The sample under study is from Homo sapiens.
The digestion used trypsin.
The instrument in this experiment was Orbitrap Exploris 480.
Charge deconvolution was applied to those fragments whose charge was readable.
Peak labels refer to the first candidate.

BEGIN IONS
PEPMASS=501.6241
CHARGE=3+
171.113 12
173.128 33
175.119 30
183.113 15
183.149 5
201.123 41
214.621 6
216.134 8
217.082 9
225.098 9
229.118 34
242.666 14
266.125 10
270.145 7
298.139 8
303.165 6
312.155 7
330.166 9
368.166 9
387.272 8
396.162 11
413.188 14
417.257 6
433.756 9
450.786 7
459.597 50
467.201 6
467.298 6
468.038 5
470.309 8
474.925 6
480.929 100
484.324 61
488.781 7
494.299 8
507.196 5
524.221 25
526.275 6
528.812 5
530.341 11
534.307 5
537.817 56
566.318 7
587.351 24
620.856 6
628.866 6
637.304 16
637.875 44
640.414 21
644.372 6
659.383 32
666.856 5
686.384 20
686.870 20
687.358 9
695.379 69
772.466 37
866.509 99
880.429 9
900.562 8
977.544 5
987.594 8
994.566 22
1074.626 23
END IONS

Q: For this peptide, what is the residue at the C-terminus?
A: K, lysine.

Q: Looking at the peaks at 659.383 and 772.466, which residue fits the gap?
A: Taking the difference yields 113.083, in agreement with leucine or isoleucine (L/I), residue mass 113.084.

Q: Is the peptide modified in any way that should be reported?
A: No, nothing to report.

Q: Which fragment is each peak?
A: 417.257 y3 | 530.341 y4 | 659.383 y5 | 772.466 y6 | 900.562 y7 | 450.786 y7^2 | 987.594 y8 | 494.299 y8^2 | 1074.626 y9 | 537.817 y9^2 | 587.351 y10^2 | 637.875 y11^2 | 229.118 b2 | 330.166 b3 | 528.812 y9-H2O^2 | 628.866 y11-H2O^2 | 686.384 y12-H2O^2 | 686.870 y12-NH3^2 | 312.155 b3-H2O | 201.123 a2 | 303.165 internal-SSK

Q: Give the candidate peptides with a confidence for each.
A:
* LDTVSSKIELNRK [99%]

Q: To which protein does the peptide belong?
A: DNA repair protein RAD50 (RAD50, Q92878), residues 839 to 851.

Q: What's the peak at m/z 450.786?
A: What appears at m/z 450.786 is y7^2, namely the last 7 residues (KIELNRK), charge 2+.